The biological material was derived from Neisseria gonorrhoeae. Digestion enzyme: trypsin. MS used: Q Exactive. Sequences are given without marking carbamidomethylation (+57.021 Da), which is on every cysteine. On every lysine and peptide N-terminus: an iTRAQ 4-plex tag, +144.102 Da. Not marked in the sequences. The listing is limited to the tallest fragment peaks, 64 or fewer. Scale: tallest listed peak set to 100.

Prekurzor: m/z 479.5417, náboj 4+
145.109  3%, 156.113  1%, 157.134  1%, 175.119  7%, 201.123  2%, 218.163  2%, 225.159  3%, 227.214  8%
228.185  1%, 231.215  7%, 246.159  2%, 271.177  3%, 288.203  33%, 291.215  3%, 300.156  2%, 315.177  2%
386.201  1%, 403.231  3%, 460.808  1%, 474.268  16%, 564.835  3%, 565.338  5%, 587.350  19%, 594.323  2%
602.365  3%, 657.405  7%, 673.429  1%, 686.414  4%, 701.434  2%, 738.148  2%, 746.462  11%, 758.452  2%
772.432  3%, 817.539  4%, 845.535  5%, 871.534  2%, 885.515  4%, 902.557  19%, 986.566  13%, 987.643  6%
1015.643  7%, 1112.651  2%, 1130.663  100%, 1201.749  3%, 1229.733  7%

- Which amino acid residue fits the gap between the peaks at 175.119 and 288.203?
  gap=113.084; residue=leucine or isoleucine (L/I); residue mass=113.084

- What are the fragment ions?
  y1 at 175.12, y2 at 288.20, y3 at 403.23, y5 at 587.35, y6 at 686.41, b1 at 246.16, b3 at 474.27, b4 at 746.46, b5 at 845.54, b6 at 902.56, b7 at 1015.64, b8 at 1130.66, b9 at 1229.73, y2-NH3 at 271.18, y3-NH3 at 386.20, b6-NH3 at 885.52, b8-H2O at 1112.65, a1 at 218.16, a5 at 817.54, a7 at 987.64, int LAD at 300.16, cleaved tag at 145.11

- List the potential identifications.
  TIDKVGIDVVLADLR (0.99)

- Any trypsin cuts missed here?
  The count is 1, after K4.

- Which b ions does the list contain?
  b1, b3, b4, b5, b6, b7, b8 and b9.

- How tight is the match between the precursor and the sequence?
  -0.9 ppm, based on a calculated m/z of 479.5421.